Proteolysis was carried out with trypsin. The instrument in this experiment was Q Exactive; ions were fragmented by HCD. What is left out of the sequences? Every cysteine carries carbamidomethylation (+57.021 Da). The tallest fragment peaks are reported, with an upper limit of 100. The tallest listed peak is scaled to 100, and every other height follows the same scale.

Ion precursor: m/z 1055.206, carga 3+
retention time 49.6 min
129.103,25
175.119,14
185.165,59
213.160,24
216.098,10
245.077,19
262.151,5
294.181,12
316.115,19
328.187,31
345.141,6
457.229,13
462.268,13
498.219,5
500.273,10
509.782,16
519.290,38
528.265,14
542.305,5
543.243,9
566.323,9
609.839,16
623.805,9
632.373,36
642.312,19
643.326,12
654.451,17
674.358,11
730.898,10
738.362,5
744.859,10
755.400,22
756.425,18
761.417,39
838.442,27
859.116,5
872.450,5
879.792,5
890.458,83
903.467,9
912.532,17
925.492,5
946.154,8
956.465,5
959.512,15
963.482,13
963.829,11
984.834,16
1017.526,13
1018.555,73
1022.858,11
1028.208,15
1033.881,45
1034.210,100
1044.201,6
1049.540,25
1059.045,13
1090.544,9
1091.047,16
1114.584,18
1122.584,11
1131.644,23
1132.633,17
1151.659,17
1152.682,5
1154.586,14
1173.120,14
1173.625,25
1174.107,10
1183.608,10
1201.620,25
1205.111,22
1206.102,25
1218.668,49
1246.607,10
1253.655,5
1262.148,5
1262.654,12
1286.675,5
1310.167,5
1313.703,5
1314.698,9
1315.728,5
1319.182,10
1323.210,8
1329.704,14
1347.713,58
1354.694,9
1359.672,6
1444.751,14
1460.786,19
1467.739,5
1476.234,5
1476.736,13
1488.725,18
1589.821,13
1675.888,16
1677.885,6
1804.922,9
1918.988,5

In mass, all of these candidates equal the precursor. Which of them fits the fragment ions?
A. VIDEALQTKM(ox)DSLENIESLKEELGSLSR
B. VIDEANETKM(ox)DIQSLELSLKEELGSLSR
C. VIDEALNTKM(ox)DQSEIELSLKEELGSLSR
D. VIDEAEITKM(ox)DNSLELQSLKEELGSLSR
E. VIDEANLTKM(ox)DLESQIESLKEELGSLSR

Best fit: E
How many b and y ions does each candidate match? 23 for A, 21 for B, 28 for C, 19 for D and 36 for E.

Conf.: almost certain, 99%
Peak labels:
ion	m/z
y1	175.119
a2	185.165
b2	213.160
int(SQ)	216.098
int(DE)	245.077
y2	262.151
int(DEA)	316.115
b3	328.187
int(ESQ)	345.141
b4	457.229
y4	462.268
a5	500.273
y9++	509.782
y5	519.290
b5	528.265
y10++	566.323
y11++	609.839
b11++	623.805
y6	632.373
b6	642.312
y12++	674.358
y13++	730.898
b7-NH3	738.362
b13++	744.859
b7	755.400
y7	761.417
y15++	838.442
y8-H2O	872.450
y8	890.458
y25+++	946.154
y17++	959.512
y9	1018.555
precursor-CH4SO+++	1033.881
precursor-CH4SO+++ isotope	1034.210
precursor-NH3+++	1049.540
y19++	1090.544
y19++ isotope	1091.047
y20-CH4SO++	1122.584
y10	1131.644
y20++	1154.586
y21-CH4SO++	1173.120
y21-CH4SO++ isotope	1173.625
y21++	1205.111
y11	1218.668
b11	1246.607
y23-NH3++	1310.167
y12-H2O	1329.704
y12	1347.713
b12	1359.672
y13	1460.786
y26++	1476.234
y26++ isotope	1476.736
b13	1488.725
y15	1675.888
y16	1804.922